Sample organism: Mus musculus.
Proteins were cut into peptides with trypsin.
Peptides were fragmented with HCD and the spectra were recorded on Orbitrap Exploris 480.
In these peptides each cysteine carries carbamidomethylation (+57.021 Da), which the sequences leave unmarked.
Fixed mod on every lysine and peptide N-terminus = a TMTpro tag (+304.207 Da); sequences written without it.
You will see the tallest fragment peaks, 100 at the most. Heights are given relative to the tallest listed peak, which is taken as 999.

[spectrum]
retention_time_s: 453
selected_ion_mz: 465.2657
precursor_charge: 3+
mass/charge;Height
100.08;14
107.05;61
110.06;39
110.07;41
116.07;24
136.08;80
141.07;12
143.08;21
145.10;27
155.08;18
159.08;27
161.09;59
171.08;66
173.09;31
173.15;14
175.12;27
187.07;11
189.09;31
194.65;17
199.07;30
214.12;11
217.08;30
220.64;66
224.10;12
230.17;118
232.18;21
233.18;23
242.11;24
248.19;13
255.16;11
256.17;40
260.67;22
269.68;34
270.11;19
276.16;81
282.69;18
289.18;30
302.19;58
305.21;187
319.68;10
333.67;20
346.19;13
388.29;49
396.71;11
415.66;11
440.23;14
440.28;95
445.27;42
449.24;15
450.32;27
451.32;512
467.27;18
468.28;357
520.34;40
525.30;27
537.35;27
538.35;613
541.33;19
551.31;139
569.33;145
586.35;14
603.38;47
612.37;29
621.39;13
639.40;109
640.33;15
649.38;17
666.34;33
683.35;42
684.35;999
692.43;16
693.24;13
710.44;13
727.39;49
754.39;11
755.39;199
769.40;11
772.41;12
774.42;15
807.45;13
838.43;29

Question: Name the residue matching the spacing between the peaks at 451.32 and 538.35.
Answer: The step is 87.03; serine (S) has residue mass 87.03 and matches it.

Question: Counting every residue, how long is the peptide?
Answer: Residue count: 7.

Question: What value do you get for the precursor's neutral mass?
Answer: It is 1392.775 Da, since (m/z − 1.00728) × 3 gives that value.

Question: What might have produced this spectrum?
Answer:
1) YTDATSK	99%

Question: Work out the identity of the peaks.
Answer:
451.32	y1
538.35	y2
269.68	y2 2+
639.40	y3
710.44	y4
468.28	b1
569.33	b2
684.35	b3
755.39	b4
520.34	y2-H2O
260.67	y2-H2O 2+
621.39	y3-H2O
692.43	y4-H2O
807.45	y5-H2O
551.31	b2-H2O
666.34	b3-H2O
838.43	b5-H2O
440.28	a1
541.33	a2
727.39	a4
145.10	internal AT-CO
155.08	internal AT-H2O
159.08	internal DA-CO
161.09	internal TS-CO
171.08	internal TS-H2O
173.09	internal AT
187.07	internal DA
189.09	internal TS
199.07	internal TD-H2O
217.08	internal TD
136.08	immonium Y
305.21	tag ion

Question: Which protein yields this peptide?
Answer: DnaJ homolog subfamily C member 3 (Dnajc3, Q91YW3), residues 284 to 290.

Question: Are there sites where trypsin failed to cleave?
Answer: Count: 0.

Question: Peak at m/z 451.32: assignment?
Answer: Peak at m/z 451.32, assigned y1: the last residue (K), charge 1+.